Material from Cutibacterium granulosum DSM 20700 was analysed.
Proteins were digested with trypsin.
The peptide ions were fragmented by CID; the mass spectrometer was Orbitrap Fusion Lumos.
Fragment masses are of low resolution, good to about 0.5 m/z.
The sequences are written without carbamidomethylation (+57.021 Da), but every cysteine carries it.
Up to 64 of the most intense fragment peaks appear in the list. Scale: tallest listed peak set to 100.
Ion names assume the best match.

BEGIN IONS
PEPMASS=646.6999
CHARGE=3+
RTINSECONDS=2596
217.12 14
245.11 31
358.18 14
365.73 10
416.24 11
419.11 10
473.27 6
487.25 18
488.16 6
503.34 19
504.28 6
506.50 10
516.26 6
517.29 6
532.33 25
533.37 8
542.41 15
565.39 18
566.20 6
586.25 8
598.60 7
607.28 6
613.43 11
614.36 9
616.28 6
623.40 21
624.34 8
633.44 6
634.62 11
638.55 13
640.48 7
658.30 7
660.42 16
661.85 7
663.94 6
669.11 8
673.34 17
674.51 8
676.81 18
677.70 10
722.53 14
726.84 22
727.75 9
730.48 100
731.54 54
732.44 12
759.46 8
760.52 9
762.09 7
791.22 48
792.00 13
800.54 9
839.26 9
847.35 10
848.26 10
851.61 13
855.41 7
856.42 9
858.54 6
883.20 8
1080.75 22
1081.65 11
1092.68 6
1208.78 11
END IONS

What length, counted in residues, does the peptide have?
17 amino acid residues.

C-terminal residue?
R (arginine).

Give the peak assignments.
532.33 [y4], 633.44 [y5], 730.48 [y6], 365.73 [y6²⁺], 858.54 [y7], 676.81 [y12²⁺], 726.84 [y13²⁺], 791.22 [y14²⁺], 565.39 [y15³⁺], 245.11 [b2], 358.18 [b3], 487.25 [b4], 586.25 [b5], 1080.75 [b10], 1208.78 [b11], 616.28 [y5-NH3], 217.12 [a2], 488.16 [b4+i], 533.37 [y4+i], 731.54 [y6+i], 1081.65 [b10+i]

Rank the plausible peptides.
1. DEIEVGRPLAKPTPIFR: 99%

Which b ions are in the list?
b2, b3, b4, b5, b10 and b11.

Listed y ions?
y4, y5, y6, y7, y12, y13, y14 and y15.